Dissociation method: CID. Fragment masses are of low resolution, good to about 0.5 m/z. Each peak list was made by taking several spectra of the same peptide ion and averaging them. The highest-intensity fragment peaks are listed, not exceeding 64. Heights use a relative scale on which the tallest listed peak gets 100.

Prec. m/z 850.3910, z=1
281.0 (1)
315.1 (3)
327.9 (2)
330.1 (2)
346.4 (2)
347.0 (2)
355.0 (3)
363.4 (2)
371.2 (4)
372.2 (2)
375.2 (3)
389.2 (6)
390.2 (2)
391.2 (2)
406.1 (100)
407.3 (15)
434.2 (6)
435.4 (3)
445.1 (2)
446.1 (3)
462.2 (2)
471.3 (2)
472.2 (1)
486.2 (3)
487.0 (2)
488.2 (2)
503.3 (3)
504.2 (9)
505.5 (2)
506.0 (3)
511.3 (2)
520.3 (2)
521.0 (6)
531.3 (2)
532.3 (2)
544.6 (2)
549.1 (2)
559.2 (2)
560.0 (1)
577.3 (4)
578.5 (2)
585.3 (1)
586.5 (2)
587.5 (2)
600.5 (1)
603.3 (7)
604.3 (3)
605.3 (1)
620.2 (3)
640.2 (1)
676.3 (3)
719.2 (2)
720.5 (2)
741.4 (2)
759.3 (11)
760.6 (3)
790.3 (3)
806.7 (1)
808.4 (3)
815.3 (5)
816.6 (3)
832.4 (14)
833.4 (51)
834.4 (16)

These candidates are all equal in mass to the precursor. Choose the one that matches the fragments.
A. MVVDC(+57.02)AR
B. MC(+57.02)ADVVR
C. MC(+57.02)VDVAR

MVVDC(+57.02)AR (A). How many b and y ions does each candidate match? 8 for A, 6 for B and 6 for C.

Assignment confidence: 99%
Peak annotations: 406.1 [y3+] | 504.2 [y4-NH3+] | 832.4 [precursor-H2O+] | 833.4 [precursor-NH3+] | 407.3 [y3+ M+1]